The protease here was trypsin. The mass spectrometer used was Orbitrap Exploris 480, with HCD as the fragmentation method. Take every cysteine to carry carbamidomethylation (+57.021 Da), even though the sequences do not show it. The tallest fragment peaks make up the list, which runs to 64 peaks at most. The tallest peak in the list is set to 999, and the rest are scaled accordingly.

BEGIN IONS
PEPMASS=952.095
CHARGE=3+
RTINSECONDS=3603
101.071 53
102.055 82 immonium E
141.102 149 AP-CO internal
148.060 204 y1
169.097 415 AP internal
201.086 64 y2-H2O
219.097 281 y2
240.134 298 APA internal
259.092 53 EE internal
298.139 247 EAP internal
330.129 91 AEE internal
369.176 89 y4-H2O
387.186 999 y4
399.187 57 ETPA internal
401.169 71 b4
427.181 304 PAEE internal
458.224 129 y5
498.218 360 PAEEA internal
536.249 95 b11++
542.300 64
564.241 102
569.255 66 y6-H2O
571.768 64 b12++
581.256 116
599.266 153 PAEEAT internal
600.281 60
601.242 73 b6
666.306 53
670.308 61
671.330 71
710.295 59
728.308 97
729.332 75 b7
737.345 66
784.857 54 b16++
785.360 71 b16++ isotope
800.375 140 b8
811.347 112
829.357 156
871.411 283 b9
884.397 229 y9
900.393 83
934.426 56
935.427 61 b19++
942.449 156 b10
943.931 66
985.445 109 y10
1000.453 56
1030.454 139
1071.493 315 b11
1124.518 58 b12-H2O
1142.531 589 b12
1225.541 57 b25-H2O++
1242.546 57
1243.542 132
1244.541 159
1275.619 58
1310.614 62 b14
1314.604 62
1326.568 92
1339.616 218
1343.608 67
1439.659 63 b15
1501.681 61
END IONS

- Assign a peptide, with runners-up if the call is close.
  AAEEAEKAAAEAPAEEATETPAEEAPAAE
Confidence in the match: high

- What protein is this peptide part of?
  Small ribosomal subunit protein bS16 (rpsP, A0AB37MEI3, Bacteroides intestinalis), residues 152 to 180.

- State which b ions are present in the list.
  b4, b6, b7, b8, b9, b10, b11, b12, b14, b15, b16 and b19.